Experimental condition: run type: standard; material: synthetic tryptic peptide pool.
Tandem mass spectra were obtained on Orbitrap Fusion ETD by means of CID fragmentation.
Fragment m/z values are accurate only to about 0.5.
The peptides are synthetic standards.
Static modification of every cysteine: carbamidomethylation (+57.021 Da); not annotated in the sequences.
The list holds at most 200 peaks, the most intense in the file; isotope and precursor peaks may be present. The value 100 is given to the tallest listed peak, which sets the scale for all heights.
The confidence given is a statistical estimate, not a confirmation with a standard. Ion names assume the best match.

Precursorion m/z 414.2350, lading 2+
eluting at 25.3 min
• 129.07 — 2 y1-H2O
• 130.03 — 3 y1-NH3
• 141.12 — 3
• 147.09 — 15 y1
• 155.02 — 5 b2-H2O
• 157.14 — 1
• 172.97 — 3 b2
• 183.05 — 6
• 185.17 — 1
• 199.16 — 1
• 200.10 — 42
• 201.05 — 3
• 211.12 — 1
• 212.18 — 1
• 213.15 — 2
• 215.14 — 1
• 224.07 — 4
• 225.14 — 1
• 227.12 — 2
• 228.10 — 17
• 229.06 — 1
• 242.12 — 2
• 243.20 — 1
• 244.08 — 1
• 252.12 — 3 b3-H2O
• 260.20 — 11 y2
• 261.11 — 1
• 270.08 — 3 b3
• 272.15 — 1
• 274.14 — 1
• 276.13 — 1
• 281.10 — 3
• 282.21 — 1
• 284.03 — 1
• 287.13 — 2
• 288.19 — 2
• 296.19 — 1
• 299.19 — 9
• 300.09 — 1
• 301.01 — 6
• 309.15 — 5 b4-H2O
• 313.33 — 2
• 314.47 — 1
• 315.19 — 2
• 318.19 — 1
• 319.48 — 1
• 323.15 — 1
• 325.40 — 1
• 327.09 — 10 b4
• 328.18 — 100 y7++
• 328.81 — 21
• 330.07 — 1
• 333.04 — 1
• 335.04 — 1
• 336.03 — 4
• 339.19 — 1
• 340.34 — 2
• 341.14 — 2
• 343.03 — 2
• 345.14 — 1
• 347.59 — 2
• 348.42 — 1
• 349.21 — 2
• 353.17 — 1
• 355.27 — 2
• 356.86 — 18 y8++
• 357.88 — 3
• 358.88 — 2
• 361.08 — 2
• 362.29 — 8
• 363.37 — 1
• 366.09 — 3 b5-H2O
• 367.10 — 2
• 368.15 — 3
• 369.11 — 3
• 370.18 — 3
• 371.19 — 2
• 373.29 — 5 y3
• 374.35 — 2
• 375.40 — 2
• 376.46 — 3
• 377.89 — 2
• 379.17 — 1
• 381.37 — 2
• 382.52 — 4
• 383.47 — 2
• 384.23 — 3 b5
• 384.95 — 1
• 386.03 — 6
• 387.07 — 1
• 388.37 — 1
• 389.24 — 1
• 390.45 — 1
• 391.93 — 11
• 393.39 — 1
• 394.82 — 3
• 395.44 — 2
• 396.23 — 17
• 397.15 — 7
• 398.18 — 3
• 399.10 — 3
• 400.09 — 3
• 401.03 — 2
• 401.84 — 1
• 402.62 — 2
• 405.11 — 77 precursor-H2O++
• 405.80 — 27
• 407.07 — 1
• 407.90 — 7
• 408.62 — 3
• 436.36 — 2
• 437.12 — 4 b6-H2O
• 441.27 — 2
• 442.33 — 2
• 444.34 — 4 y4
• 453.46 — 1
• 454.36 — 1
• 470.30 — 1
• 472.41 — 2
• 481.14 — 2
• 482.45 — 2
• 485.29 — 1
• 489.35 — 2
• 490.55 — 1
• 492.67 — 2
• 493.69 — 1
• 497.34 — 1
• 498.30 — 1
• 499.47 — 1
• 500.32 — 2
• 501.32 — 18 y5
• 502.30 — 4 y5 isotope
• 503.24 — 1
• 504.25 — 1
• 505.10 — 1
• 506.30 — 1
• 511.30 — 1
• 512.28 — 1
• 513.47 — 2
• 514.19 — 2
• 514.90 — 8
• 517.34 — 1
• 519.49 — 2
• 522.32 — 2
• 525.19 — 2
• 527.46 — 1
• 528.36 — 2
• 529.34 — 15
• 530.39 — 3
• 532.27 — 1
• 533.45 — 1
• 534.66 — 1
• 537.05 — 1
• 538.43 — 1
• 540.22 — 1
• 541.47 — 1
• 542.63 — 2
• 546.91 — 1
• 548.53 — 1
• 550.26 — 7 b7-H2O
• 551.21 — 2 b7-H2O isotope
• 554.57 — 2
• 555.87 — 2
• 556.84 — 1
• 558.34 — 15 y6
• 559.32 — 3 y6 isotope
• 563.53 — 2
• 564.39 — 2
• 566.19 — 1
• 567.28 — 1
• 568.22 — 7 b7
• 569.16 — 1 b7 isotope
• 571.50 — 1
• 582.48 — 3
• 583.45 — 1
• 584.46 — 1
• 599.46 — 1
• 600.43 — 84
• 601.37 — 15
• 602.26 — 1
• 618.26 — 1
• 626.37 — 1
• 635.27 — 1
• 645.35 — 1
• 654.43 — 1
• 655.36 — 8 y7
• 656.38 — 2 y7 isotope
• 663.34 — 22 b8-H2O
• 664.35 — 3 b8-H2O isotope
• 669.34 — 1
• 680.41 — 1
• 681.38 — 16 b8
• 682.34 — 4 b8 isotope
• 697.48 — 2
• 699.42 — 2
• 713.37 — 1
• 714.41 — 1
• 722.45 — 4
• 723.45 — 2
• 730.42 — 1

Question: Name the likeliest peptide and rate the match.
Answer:
- DGPGGAILK (almost certain, 99%)

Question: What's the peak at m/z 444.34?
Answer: Assignment for m/z 444.34: y4, i.e. the last 4 residues (AILK), charge 1+.